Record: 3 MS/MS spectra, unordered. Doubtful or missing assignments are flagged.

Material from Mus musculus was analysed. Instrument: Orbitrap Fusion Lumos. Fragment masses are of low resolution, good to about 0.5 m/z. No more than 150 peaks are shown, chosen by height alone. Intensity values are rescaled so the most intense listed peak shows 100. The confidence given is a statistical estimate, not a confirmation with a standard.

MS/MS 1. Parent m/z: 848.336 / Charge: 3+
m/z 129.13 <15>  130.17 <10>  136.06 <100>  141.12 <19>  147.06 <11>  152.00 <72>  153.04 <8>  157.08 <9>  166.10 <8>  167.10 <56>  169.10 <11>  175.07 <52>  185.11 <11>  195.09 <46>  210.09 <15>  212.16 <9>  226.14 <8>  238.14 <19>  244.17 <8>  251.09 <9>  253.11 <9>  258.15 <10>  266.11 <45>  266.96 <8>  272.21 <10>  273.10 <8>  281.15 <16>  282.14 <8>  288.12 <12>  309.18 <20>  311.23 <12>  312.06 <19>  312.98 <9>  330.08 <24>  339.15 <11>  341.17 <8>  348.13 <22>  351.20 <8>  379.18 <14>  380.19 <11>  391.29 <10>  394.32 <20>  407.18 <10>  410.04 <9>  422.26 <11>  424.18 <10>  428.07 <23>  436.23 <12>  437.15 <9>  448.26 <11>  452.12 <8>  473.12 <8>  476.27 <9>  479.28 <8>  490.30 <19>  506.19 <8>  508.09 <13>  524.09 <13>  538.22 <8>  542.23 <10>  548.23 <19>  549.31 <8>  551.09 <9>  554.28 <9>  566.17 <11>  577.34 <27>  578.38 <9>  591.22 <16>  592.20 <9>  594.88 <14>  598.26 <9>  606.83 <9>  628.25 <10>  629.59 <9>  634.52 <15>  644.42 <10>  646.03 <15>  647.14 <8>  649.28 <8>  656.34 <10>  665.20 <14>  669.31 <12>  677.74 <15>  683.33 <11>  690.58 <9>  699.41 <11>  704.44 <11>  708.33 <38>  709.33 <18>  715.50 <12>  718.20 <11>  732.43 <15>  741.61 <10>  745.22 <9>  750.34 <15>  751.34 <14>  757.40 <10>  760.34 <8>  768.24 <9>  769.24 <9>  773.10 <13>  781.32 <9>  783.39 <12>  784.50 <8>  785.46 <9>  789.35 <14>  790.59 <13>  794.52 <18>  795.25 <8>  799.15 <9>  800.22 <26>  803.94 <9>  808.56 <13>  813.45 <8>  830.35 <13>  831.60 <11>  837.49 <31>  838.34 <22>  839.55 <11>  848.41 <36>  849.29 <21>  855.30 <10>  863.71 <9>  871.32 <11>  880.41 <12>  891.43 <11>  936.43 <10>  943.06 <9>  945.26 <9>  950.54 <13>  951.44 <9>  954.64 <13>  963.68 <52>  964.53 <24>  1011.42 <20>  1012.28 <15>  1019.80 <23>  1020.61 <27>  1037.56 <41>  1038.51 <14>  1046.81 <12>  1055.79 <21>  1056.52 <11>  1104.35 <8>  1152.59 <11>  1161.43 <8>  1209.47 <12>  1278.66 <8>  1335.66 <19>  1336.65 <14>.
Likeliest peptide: AS[+79.9663]PALGSGHHDGS[+79.9663]GDSLEMSSLDR (confidence 0.95)
Protein match: Mitochondrial import receptor subunit TOM70 (Tomm70, Q9CZW5)
Precursor neutral mass: 2541.986 Da
Stretches of unproven order: A1-A4, L5-S13, M19-S20, S21-D23
Marked peaks: 175.07: y(1), 490.30: y(4), 708.33: y(6), 837.49: y(7), 950.54: y(8), 1037.56: y(9), 1152.59: y(10), 1209.47: y(11), 407.18: b(4), 963.68: y(19)-H3PO4^2, 141.12: b(2)-H3PO4, 238.14: b(3)-H3PO4, 309.18: b(4)-H3PO4, 422.26: b(5)-H3PO4, 479.28: b(6)-H3PO4, 577.34: y(5) or b(6), 709.33: y(6)+i, 951.44: y(8)+i, 1038.51: y(9)+i

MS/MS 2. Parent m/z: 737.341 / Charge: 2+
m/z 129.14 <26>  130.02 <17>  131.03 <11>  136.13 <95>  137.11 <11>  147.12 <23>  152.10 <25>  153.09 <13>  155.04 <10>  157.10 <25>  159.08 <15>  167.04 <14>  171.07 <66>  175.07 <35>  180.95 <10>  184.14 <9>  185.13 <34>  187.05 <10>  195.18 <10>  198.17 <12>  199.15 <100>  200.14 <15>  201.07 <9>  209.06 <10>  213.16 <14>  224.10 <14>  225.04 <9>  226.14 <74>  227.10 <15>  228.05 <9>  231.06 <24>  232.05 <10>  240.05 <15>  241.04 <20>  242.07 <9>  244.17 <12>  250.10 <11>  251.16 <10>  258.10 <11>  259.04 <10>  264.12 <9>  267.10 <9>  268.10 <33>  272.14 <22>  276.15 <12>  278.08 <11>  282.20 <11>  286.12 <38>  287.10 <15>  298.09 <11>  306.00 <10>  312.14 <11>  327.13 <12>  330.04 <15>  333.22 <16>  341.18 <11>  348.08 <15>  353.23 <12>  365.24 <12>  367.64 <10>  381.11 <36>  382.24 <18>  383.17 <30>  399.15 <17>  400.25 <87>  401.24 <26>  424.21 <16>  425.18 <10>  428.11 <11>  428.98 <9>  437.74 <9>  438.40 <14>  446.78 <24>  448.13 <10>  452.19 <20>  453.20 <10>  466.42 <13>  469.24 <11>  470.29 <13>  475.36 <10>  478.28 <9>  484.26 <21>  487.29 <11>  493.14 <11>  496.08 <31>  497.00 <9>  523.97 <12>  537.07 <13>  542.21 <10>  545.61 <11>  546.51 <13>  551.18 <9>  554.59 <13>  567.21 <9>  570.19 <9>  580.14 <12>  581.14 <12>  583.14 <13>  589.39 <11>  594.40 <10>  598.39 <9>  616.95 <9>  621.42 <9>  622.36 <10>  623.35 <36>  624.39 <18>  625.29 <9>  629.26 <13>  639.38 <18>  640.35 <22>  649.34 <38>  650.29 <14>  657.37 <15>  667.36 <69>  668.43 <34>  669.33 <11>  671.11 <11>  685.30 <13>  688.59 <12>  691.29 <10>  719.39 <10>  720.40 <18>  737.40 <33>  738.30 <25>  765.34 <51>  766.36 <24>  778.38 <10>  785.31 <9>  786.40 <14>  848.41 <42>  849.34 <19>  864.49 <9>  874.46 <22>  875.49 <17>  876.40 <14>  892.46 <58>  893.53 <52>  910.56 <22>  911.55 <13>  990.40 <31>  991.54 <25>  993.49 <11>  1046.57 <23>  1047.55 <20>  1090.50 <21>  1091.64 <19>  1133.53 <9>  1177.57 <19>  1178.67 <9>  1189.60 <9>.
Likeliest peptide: TPSPTPQPT[+79.9663]SPQR (confidence 0.50); or TPSPTPQPTS[+79.9663]PQR (confidence 0.45)
Protein match: Microtubule-associated serine/threonine-protein kinase 4 (Mast4, Q811L6)
Precursor neutral mass: 1472.667 Da
Marked peaks for the first candidate: 175.07: y(1), 400.25: y(3), 487.29: y(4), 765.34: y(6), 990.40: y(8), 199.15: b(2), 286.12: b(3), 383.17: b(4), 484.26: b(5), 157.10: y(1)-H2O, 469.24: y(4)-H2O, 470.29: y(4)-NH3, 667.36: y(6)-H3PO4, 892.46: y(8)-H3PO4, 993.49: y(9)-H3PO4, 1090.50: y(10)-H3PO4, 1177.57: y(11)-H3PO4, 268.10: b(3)-H2O, 365.24: b(4)-H2O, 171.07: a(2), 258.10: a(3), 401.24: y(3)+i, 668.43: y(6)-H3PO4+i, 766.36: y(6)+i, 991.54: y(8)+i, 1178.67: y(11)-H3PO4+i

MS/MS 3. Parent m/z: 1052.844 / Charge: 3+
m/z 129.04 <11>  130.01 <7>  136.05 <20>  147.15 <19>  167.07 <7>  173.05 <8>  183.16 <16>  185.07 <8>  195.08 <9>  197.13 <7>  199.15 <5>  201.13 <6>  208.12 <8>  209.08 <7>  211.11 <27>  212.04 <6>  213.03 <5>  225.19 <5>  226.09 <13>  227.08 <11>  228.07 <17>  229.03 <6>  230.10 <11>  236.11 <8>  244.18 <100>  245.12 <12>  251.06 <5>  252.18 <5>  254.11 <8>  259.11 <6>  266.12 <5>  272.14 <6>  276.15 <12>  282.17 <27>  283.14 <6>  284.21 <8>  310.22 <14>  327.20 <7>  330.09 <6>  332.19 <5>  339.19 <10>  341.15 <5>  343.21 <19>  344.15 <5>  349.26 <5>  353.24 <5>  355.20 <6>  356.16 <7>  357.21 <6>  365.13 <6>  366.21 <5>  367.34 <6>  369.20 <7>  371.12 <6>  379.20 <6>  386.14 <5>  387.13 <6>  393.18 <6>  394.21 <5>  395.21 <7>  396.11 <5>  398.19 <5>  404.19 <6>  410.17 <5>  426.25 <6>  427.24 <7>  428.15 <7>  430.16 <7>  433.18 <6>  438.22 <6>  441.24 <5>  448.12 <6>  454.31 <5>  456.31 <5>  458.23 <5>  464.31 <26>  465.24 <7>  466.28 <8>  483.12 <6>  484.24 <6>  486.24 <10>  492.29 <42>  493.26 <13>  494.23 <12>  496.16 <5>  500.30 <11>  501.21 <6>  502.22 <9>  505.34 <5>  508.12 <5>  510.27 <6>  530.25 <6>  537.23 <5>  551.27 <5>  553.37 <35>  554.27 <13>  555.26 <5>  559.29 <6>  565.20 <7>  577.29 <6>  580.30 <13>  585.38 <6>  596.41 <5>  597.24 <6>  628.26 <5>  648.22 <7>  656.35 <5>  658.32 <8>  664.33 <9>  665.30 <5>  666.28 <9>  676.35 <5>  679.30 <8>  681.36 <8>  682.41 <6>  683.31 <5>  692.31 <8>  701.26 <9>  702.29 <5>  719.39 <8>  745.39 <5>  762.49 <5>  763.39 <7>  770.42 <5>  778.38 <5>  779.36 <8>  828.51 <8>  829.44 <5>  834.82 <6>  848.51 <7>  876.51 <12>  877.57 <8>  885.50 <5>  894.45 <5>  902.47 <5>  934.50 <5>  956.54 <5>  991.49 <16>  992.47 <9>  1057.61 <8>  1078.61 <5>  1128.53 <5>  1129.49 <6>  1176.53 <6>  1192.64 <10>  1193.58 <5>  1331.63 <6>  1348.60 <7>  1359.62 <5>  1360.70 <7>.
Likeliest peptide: unidentified
Precursor neutral mass: 3155.510 Da